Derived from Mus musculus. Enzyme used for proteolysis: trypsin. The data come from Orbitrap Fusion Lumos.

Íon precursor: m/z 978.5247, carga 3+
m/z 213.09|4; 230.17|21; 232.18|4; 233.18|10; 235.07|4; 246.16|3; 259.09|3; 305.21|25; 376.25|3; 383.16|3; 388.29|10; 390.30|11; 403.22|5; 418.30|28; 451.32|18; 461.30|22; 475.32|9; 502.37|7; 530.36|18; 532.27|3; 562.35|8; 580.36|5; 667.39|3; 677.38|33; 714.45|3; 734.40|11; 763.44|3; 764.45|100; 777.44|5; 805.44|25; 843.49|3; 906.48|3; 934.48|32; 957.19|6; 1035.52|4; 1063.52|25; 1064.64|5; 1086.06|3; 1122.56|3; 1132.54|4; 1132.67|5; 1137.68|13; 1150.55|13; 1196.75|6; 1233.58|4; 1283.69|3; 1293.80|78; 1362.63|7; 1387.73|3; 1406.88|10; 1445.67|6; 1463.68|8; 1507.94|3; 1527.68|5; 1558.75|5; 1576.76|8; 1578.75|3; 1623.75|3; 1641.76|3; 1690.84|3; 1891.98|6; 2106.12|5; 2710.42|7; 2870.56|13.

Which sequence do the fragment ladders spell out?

Neutral precursor mass: 2932.552 Da, from m/z 978.5247 at charge 3+.

y series, read from the C-terminus, beginning at water plus a proton (19.018):
y1 451.32: +432.30 = K(+304.21)
y2 580.36: +129.04 = E
y3 667.39: +87.03 = S
y4 764.45: +97.06 = P
y5 1196.75: +432.30 = K(+304.21)
y6 1293.80: +97.05 = P
y7 1406.88: +113.08 = L/I
y8 1507.94: +101.06 = T
MH+ exceeds the last y ion by 1425.62, corresponding to residues not identified by this step

The b-ion series, read from the N-terminus, with a start of 1.007 (one proton):
b1 418.30: +417.29 = L/I with the terminal +304.21
b2 475.32: +57.02 = G
b3 562.35: +87.03 = S
b4 677.38: +115.03 = D
b5 734.40: +57.02 = G
b6 805.44: +71.04 = A
b7 934.48: +129.04 = E
b8 1063.52: +129.04 = E
b9 1150.55: +87.03 = S
b ion 1527.68: +377.13 = residues not identified by this step

Between the cleavages of b 1150.55 and y 1507.94, by the precursor mass: 276.08 = a gap that fits E + M(+15.99) (order open)

The steps fix [TMTpro]-LGSDGAEES(276.08 Da)TLPK[TMTpro]PSEK[TMTpro], where a mass stands for residues that they leave open. Each L may be isoleucine.

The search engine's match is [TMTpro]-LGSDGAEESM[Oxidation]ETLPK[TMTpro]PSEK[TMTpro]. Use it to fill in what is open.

M[Oxidation]E accounts for the 276.08 gap (calc. 276.078).
Its calculated mass is 2932.552 Da, and the precursor gives 2932.552.

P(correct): 0.99
Peak labels:
| m/z | ion |
|---|---|
| 235.07 | int. SM[Oxidation] |
| 259.09 | int. EE |
| 305.21 | intact tag |
| 390.30 | a1 |
| 418.30 | b1 |
| 451.32 | y1 |
| 475.32 | b2 |
| 502.37 | int. PK[TMTpro]-CO |
| 530.36 | int. PK[TMTpro] |
| 562.35 | b3 |
| 580.36 | y2 |
| 667.39 | y3 |
| 677.38 | b4 |
| 714.45 | int. PK[TMTpro]PS |
| 734.40 | b5 |
| 764.45 | y4 |
| 777.44 | a6 |
| 805.44 | b6 |
| 843.49 | int. PK[TMTpro]PSE |
| 906.48 | a7 |
| 934.48 | b7 |
| 957.19 | parent-CH4SO 3+ |
| 1035.52 | a8 |
| 1063.52 | b8 |
| 1122.56 | a9 |
| 1132.54 | b9-H2O |
| 1150.55 | b9 |
| 1196.75 | y5 |
| 1233.58 | b10-CH4SO |
| 1293.80 | y6 |
| 1362.63 | b11-CH4SO |
| 1406.88 | y7 |
| 1463.68 | b12-CH4SO |
| 1507.94 | y8 |
| 1527.68 | b12 |
| 1576.76 | b13-CH4SO |
| 2106.12 | b15-CH4SO |